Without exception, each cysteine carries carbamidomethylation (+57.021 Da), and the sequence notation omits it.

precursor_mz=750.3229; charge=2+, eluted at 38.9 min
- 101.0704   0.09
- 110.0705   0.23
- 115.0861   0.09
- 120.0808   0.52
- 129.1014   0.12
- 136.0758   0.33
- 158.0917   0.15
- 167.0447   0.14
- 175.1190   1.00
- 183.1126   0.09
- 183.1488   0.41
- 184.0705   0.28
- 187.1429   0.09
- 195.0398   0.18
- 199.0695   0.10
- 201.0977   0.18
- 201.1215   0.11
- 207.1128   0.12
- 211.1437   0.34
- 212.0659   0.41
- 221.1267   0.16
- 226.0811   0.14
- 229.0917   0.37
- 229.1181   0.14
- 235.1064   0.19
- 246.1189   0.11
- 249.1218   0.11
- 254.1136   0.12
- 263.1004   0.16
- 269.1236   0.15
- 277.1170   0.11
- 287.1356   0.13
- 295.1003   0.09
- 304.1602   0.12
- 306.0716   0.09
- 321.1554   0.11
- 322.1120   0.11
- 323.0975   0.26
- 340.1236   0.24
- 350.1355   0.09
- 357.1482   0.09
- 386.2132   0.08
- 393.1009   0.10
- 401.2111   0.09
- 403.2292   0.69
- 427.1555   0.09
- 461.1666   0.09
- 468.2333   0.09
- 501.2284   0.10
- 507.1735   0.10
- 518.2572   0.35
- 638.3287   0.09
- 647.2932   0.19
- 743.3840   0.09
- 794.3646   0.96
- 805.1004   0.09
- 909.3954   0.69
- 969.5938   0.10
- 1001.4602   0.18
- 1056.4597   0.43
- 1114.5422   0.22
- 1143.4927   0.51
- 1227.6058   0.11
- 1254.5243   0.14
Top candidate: NNQSFDFEDVER
Match confidence: 0.99
Modified residues: none | Elemental formula: C63H90N18O25 | Theoretical neutral mass: 1498.6325 Da | Error: -0.8 ppm | Bonds covered: 10 of 11 | Measured neutral mass: 1498.631 Da | Order taken from the database: none
Interpreted peaks:
- 101.0704   0.09 imm. Q
- 110.0705   0.23 n/a
- 115.0861   0.09 n/a
- 120.0808   0.52 imm. F
- 129.1014   0.12 n/a
- 136.0758   0.33 n/a
- 158.0917   0.15 y1-NH3
- 167.0447   0.14 n/a
- 175.1190   1.00 y1
- 183.1126   0.09 n/a
- 183.1488   0.41 n/a
- 184.0705   0.28 n/a
- 187.1429   0.09 n/a
- 195.0398   0.18 n/a
- 199.0695   0.10 n/a
- 201.0977   0.18 a2
- 201.1215   0.11 internal-VE-CO
- 207.1128   0.12 internal-SF-CO
- 211.1437   0.34 n/a
- 212.0659   0.41 b2-NH3
- 221.1267   0.16 n/a
- 226.0811   0.14 n/a
- 229.0917   0.37 b2
- 229.1181   0.14 internal-VE
- 235.1064   0.19 internal-SF
- 246.1189   0.11 n/a
- 249.1218   0.11 internal-FE-CO
- 254.1136   0.12 n/a
- 263.1004   0.16 internal-FD
- 269.1236   0.15 n/a
- 277.1170   0.11 internal-FE
- 287.1356   0.13 y2-NH3
- 295.1003   0.09 n/a
- 304.1602   0.12 y2
- 306.0716   0.09 n/a
- 321.1554   0.11 n/a
- 322.1120   0.11 n/a
- 323.0975   0.26 n/a
- 340.1236   0.24 b3-NH3
- 350.1355   0.09 internal-SFD
- 357.1482   0.09 b3
- 386.2132   0.08 n/a
- 393.1009   0.10 n/a
- 401.2111   0.09 n/a
- 403.2292   0.69 y3
- 427.1555   0.09 b4-NH3
- 461.1666   0.09 n/a
- 468.2333   0.09 n/a
- 501.2284   0.10 y4-NH3
- 507.1735   0.10 internal-DFED
- 518.2572   0.35 y4
- 638.3287   0.09 n/a
- 647.2932   0.19 y5
- 743.3840   0.09 n/a
- 794.3646   0.96 y6
- 805.1004   0.09 n/a
- 909.3954   0.69 y7
- 969.5938   0.10 n/a
- 1001.4602   0.18 n/a
- 1056.4597   0.43 y8
- 1114.5422   0.22 n/a
- 1143.4927   0.51 y9
- 1227.6058   0.11 n/a
- 1254.5243   0.14 y10-NH3

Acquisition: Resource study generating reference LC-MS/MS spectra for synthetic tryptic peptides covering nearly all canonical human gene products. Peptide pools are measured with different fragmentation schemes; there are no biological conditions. Precursor fragmentation: HCD. Source: synthetic peptides.